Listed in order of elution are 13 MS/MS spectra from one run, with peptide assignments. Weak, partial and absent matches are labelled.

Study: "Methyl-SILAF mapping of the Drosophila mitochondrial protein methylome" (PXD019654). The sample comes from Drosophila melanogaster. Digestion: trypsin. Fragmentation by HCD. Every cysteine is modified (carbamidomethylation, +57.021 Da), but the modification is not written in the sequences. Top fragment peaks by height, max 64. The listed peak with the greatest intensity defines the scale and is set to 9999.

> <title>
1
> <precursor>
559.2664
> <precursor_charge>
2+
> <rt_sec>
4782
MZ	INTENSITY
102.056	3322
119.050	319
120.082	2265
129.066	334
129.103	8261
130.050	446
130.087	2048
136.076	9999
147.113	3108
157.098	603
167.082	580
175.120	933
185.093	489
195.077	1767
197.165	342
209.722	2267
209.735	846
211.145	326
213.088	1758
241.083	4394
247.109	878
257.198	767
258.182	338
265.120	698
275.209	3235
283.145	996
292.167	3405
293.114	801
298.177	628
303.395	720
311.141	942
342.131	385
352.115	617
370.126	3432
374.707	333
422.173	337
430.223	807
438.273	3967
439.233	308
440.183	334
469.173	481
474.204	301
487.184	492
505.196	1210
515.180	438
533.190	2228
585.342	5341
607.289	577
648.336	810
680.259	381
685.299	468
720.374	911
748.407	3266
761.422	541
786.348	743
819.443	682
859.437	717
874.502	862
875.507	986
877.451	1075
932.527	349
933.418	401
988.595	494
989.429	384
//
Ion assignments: imm. Y = 136.076; y1-H2O = 129.103; y4 = 585.342; b2 = 241.083; y3 = 438.273; b3 = 370.126; internal YK = 292.167; a1 = 102.056; y5 = 748.407; y2 = 275.209; y1 = 147.113; imm. F = 120.082; b4 = 533.190; y1-NH3 = 130.087; a2 = 213.088; a4 = 505.196; y6 = 877.451; internal YF-CO = 283.145; internal YF = 311.141; y6-H2O++ = 430.223; internal EY = 293.114; y2-H2O = 257.198; y6-H2O = 859.437; internal EY-CO = 265.120; b3-H2O = 352.115; b4-H2O = 515.180; a3 = 342.131; b5 = 680.259; y2-NH3 = 258.182; internal EYF-H2O = 422.173; internal EYF = 440.183; y5++ = 374.707; y6++ = 439.233; internal YFY = 474.204
Match: EE(-h2o)EYFYKK 0.45; alternatively E(-h2o)EEYFYKK 0.30; alternatively EEE(-h2o)YFYKK 0.15
The fragments leave the site open.

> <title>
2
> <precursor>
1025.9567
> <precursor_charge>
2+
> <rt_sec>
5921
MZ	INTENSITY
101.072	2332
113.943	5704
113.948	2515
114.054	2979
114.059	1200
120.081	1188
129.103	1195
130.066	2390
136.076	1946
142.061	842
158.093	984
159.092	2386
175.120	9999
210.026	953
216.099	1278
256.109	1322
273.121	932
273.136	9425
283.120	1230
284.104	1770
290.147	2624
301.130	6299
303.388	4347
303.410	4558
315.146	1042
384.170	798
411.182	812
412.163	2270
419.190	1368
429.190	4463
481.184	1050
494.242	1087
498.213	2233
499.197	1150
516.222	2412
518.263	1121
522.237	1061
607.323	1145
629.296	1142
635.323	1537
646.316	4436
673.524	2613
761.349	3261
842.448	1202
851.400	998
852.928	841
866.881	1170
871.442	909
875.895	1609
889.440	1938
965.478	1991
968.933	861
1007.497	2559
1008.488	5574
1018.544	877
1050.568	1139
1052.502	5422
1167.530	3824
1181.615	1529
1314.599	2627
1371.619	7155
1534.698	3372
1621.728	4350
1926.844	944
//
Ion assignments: y1 = 175.120; a2 = 273.136; y11 = 1371.619; b2 = 301.130; y8 = 1052.502; b3 = 429.190; y5 = 646.316; y13 = 1621.728; y9 = 1167.530; y12 = 1534.698; y6 = 761.349; y10 = 1314.599; y2 = 290.147; b4 = 516.222; imm. W = 159.092; imm. Q = 101.072; b3-NH3 = 412.163; b4-H2O = 498.213; imm. Y = 136.076; y7 = 889.440; b2-NH3 = 284.104; y3 = 419.190; internal QS = 216.099; b2-H2O = 283.120; imm. F = 120.081; y14-NH3++ = 866.881; b4-NH3 = 499.197; y5-NH3 = 629.296; y4 = 518.263; internal WQ = 315.146; y1-NH3 = 158.093; y2-NH3 = 273.121; b3-H2O = 411.182
Match: NWQSYGFDYKDQVEDR isolated at M+1 0.99
Protein match: NADH dehydrogenase [ubiquinone] 1 beta subcomplex subunit 11, mitochondrial (NP15.6, Q9V3L7)

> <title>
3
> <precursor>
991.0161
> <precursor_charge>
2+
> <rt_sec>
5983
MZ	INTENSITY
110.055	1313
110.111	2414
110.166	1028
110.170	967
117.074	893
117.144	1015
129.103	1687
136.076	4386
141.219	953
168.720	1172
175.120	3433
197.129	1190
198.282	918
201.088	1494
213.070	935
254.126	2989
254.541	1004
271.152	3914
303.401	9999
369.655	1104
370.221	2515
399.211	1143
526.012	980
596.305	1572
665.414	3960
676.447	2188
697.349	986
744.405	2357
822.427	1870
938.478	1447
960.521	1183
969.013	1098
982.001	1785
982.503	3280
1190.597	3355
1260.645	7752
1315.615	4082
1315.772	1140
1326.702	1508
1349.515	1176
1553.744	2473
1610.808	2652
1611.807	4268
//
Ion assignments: imm. Y = 136.076; y14 isotope = 1611.807; y11 = 1315.615; b6 = 665.414; b2 = 271.152; y1 = 175.120; p-NH3++ isotope = 982.503; b2-NH3 = 254.126; y14 = 1610.808; b3 = 370.221; p-NH3++ = 982.001; b12 = 1326.702
Match: NRVPVVPSACFVNTYTR isolated at M+1 0.90
Protein match: RE66761p (Tom70, Q8MT29)

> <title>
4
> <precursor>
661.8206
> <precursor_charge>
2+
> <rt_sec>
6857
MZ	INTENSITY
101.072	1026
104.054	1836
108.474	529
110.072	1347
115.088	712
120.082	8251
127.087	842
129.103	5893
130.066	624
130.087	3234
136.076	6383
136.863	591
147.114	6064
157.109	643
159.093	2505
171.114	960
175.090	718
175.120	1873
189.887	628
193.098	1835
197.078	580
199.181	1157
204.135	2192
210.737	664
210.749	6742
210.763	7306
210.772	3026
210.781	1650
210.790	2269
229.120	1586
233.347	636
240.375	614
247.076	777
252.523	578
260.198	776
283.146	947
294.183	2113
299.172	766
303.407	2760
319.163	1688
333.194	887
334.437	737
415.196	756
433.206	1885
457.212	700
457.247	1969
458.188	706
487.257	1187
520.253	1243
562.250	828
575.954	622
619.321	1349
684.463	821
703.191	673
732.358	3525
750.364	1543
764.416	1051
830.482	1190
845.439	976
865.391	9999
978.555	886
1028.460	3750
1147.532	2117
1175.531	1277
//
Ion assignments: b7 = 865.391; imm. F = 120.082; imm. Y = 136.076; y1 = 147.114; y1-H2O = 129.103; b8 = 1028.460; b6-H2O = 732.358; y1-NH3 = 130.087; a9 = 1147.532; y2 = 294.183; y3 = 457.247; imm. M = 104.054; internal EV = 229.120; b6 = 750.364; b5 = 619.321; b9 = 1175.531; b4 = 520.253; internal MD = 247.076; y7-H2O++ = 457.212
Match: RSFEVMDYFK isolated at M+1 0.99
Protein match: Probable cytochrome P450 12e1, mitochondrial (Cyp12e1, Q9VGZ0)

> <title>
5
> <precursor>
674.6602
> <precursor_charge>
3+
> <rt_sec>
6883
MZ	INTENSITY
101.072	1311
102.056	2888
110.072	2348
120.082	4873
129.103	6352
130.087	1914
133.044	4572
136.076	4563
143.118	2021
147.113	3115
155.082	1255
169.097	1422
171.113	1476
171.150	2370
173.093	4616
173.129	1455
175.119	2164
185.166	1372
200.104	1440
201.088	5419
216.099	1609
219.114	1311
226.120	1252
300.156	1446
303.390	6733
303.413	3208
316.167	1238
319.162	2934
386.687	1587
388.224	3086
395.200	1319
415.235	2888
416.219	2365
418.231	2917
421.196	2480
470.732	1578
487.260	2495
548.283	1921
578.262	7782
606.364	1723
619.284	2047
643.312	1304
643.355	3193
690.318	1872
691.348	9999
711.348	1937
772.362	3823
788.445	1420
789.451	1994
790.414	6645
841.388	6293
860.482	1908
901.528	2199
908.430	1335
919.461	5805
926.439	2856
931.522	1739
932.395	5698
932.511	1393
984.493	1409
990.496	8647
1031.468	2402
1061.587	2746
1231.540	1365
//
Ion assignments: y6 = 691.348; y9 = 990.496; y5 = 578.262; y7 = 790.414; y1-H2O = 129.103; y8 = 919.461; b9 = 932.395; imm. F = 120.082; imm. C(cam) = 133.044; b8 = 772.362; y1 = 147.113; y3 = 319.162; y4 = 418.231; imm. E = 102.056; b4 = 415.235; b10 = 1031.468; y1-NH3 = 130.087; internal VAE = 300.156; b12 = 1231.540; b3 = 316.167
Match: FPAVGGNECVAEVICVGDK isolated at M+1 0.98

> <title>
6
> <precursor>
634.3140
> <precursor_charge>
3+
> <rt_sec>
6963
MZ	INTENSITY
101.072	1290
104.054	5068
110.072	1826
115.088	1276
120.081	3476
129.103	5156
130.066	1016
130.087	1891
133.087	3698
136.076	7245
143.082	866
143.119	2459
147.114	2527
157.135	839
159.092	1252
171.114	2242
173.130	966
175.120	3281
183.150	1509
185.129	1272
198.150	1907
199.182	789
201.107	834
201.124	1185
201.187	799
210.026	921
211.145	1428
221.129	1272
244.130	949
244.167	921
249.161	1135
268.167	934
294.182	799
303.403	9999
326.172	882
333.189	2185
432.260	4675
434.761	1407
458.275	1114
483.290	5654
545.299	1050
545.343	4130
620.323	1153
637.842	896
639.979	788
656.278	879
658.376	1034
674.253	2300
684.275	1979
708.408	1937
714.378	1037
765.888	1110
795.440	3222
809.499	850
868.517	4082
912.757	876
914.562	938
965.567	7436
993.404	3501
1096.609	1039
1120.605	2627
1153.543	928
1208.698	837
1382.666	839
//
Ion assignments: imm. Y = 136.076; y4 = 432.260; y5 = 545.343; b10 = 993.404; y1 = 175.120; y7 = 795.440; y3 = 333.189; y6 = 708.408; a2 = 115.088; y11++ = 620.323; y14++ = 765.888; b2 = 143.082
Match: AANNGAYPPDLSYIVSAR and a sodium ion in place of a proton (+21.982 Da), position not fixed by the fragments 0.90
Protein match: Cytochrome c1, heme protein, mitochondrial (Cyt-c1, Q9VRL0)

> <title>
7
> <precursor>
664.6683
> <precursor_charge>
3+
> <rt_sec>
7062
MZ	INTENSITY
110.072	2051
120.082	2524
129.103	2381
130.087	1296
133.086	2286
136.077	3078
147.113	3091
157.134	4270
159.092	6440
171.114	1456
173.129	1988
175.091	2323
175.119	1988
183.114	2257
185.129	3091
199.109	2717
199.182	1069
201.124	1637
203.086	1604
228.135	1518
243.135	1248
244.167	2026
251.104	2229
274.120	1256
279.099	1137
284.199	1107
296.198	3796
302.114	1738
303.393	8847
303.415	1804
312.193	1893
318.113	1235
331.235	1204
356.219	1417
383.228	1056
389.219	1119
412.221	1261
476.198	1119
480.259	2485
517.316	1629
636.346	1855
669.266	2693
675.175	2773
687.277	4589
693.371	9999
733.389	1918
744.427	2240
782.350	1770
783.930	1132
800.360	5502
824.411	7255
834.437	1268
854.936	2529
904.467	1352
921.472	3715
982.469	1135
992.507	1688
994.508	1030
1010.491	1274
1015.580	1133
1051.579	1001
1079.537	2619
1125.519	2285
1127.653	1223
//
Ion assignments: imm. W = 159.092; b7 = 800.360; b6 = 687.277; y8 = 921.472; y1 = 147.113; b6-H2O = 669.266; y10 = 1079.537; imm. F = 120.082; y1-H2O = 129.103; imm. H = 110.072; y6 = 733.389; b7-H2O = 782.350; y9 = 992.507; y4 = 517.316; y1-NH3 = 130.087; y7 = 834.437; y3 = 331.235; b9-H2O = 982.469
Match: HFEN(deam)GTILSASTSEWAIK 0.90
Protein match: Large ribosomal subunit protein uL18m (mRpL18, Q9XY36)

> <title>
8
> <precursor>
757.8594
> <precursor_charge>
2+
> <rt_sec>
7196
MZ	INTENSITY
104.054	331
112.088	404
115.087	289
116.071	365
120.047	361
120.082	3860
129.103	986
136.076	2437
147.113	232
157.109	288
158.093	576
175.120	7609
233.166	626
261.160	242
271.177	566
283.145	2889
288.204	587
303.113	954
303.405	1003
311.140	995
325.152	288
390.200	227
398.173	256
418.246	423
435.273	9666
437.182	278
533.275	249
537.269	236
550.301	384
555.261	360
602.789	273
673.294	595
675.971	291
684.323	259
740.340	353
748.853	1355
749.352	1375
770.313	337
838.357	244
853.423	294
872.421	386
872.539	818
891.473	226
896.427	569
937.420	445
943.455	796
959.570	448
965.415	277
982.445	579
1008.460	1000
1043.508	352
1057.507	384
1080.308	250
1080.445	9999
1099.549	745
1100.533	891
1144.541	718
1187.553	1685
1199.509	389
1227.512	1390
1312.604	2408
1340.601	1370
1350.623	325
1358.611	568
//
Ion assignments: -
Match: no peptide assigned

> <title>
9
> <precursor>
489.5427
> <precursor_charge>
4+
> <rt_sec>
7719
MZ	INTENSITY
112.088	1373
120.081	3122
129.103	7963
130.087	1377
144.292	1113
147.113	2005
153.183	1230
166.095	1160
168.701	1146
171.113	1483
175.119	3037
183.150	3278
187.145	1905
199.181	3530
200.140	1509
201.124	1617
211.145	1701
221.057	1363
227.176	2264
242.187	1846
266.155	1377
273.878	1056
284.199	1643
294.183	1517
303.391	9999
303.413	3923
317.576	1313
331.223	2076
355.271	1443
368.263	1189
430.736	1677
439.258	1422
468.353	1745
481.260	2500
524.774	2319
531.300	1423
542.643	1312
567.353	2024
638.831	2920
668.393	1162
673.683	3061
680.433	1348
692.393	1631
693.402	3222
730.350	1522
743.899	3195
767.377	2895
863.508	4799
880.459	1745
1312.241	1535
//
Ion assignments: a2 = 199.181; y13++ = 743.899; y1 = 175.119; y11++ = 638.831; y8++ = 481.260; y9++ = 524.774; b2 = 227.176; y2 = 331.223; b4 = 468.353; y7++ = 430.736; y6-NH3 = 730.350; b3 = 355.271; y4 = 531.300; internal LPLD = 439.258; y4++ = 266.155; imm. R-NH3 = 112.088
Match: IIKLPLDLSTLTDAERR isolated at M+1 0.99
Protein match: Large ribosomal subunit protein mL55 (mRpL55, Q9VE04)

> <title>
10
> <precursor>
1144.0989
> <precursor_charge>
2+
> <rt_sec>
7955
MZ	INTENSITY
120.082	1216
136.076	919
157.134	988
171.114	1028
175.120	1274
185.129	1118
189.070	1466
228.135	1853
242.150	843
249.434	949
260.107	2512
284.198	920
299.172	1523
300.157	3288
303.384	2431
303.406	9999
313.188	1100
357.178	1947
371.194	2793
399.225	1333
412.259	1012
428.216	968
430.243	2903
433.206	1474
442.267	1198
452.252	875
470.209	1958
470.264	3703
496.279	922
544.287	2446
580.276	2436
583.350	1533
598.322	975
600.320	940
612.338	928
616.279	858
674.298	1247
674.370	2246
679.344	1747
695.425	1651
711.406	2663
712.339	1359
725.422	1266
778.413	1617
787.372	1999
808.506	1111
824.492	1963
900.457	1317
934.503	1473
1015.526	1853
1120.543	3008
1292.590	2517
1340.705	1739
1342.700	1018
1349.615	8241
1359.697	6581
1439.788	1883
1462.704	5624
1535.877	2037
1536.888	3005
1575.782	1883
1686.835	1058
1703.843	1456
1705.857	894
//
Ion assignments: y13 = 1349.615; y14 = 1462.704; b5 = 470.264; internal ALD = 300.157; y10 = 1120.543; y4 = 430.243; internal ALDA = 371.194; b7 = 711.406; y12 = 1292.590; y5 = 544.287; y7 = 787.372; b8 = 824.492; internal INE = 357.178; y15 = 1575.782; internal LGG = 228.135; b6 = 583.350; y16 = 1703.843; b4 = 399.225; y8 = 900.457; y1 = 175.120; a5 = 442.267; internal AIQ = 313.188; b2 = 171.114; internal QILG = 412.259; internal DAIQ = 428.216; b3 = 284.198; imm. Y = 136.076; b5-H2O = 452.252
Match: VALDAIQILGGN(deam)GYINENPTGR isolated at M+1 0.90
Protein match: Isovaleryl-CoA dehydrogenase, mitochondrial (Ivd, Q9VSL9)

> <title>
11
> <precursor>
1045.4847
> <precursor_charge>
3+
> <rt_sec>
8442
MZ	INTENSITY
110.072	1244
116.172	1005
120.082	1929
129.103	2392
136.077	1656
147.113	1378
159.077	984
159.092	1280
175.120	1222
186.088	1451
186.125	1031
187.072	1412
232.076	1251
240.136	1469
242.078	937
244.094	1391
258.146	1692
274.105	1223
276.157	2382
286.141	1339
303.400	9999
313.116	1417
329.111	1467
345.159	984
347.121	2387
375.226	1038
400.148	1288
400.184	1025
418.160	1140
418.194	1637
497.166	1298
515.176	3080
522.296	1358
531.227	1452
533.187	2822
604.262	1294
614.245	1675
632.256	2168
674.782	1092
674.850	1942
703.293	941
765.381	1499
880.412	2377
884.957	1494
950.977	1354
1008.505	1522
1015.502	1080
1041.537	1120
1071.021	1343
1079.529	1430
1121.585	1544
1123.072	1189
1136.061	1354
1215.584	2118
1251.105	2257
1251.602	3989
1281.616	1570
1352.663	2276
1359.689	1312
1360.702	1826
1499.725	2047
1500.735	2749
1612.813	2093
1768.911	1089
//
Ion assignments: y21++ = 1251.602; b6-H2O = 515.176; b6 = 533.187; y12 isotope = 1500.735; y1-H2O = 129.103; internal DSGS = 347.121; y2 = 276.157; y7 = 880.412; y11 = 1352.663; b7 = 632.256; y13 = 1612.813; y12 = 1499.725; imm. F = 120.082; y2-H2O = 258.146; b7-H2O = 614.245; y10 = 1281.616; y9 = 1121.585; y8 = 1008.505; y6 = 765.381; y15++ = 884.957; y18++ = 1079.529; b4-H2O = 313.116; b2 = 187.072; internal NE = 244.094; y1 = 147.113; y4 = 522.296; y19++ = 1136.061; internal DVA = 286.141; a7 = 604.262; b5-H2O = 400.148; internal AC = 232.076; b3 = 274.105; b5 = 418.160; y15 = 1768.911; y3 = 375.226; a2 = 159.077; internal ACL = 345.159; b8 = 703.293
Match: ADSGSDVACLQ(deam)EMGVLFACLKDNEFVEK isolated at M+1 0.55; alternatively ADSGSDVACLQEMGVLFACLKDNEFVEK isolated at M+2 0.35
Deamidation and a 13C precursor both add about 1 Da.
Protein match: IP05433p (Dmel\CG12848, Q9W114)

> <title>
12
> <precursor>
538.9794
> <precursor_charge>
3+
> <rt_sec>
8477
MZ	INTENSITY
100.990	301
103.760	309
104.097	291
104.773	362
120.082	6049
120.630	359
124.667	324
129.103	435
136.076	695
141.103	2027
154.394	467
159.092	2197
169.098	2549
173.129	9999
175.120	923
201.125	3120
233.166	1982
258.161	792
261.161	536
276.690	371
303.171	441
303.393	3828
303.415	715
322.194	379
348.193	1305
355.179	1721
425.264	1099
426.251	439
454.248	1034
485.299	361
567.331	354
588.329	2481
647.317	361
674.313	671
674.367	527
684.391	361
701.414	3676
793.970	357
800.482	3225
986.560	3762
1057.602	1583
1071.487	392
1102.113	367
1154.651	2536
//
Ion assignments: a2 = 173.129; imm. F = 120.082; y7 = 986.560; y5 = 701.414; y6 = 800.482; b2 = 201.125; internal PA = 169.098; y9 = 1154.651; y4 = 588.329; imm. W = 159.092; internal PA-CO = 141.103; internal LF-CO = 233.166; internal PAW = 355.179; y8 = 1057.602; b3 = 348.193; y3 = 425.264; internal PAWV = 454.248; y1 = 175.120; imm. Y = 136.076; internal LF = 261.161; y5-NH3 = 684.391; internal PAWVL = 567.331
Match: SLFIPAWVLYHIR 0.99
Protein match: Cytochrome c oxidase subunit 8, isoform A (COX8, Q9VP19)

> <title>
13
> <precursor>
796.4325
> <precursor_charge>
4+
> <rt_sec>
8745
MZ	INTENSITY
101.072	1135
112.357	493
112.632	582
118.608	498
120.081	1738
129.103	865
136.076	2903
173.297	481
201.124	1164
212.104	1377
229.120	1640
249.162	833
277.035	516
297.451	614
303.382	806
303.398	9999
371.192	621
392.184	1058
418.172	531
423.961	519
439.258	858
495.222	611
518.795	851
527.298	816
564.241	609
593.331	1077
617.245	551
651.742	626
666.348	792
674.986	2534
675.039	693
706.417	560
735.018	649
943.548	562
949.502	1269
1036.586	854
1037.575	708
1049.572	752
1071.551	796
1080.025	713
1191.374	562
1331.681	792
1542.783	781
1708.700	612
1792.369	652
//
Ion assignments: imm. Y = 136.076; imm. F = 120.081; y8 = 949.502; imm. Q = 101.072; y5 = 593.331; internal LDY = 392.184; y1-H2O = 129.103; internal PLLD = 439.258; b10 = 1036.586; b10++ = 518.795; b5 = 527.298; y12++ = 666.348; y12 = 1331.681; y14 = 1542.783; internal PNPGE = 495.222; y6 = 706.417
Match: NKGVQPLLDAVLDYLPNPGEVENLGFIEK isolated at M+1 0.90
Protein match: Elongation factor G, mitochondrial (mEFG1, Q9VM33)